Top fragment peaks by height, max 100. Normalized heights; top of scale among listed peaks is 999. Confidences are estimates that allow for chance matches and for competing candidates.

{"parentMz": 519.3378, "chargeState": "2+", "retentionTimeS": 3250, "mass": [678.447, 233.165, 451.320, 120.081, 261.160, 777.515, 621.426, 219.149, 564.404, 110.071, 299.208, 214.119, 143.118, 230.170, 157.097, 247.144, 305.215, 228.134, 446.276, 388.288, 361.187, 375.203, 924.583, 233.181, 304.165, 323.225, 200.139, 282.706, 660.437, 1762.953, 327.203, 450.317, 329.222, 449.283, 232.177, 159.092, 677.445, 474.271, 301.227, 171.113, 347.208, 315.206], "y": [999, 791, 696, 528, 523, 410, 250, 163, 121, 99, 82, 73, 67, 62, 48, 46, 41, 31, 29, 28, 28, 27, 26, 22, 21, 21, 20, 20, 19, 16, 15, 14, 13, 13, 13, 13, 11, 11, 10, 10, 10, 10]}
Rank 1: IFVGGIK(+304.21) (prob. 60%); LFVGGIK(+304.21) (prob. 35%)
The sequence fits with Ile and with Leu.
Precursor neutral mass: 1036.661 Da
Peak identities (first sequence): y4 678.447 | a2 233.165 | y1 451.320 | imm(F) 120.081 | b2 261.160 | y5 777.515 | y3 621.426 | FV-CO internal 219.149 | y2 564.404 | VGG internal 214.119 | GI-CO internal 143.118 | VG internal 157.097 | FV internal 247.144 | tag ion 305.215 | GGI internal 228.134 | a5 446.276 | FVGG internal 361.187 | y6 924.583 | FVG internal 304.165 | y4-H2O 660.437 | VGGI internal 327.203 | b5 474.271 | GI internal 171.113

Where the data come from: Source organism: Rattus norvegicus. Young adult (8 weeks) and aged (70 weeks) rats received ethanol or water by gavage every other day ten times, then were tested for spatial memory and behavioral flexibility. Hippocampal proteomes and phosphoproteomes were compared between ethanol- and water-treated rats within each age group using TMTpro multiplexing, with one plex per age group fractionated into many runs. Sample details: material: hippocampus; time: young adult (8 weeks old at start); tmt mix: ethanol gavage and water gavage rats; fraction: 15. Cleaved with trypsin. Run on Q Exactive HF.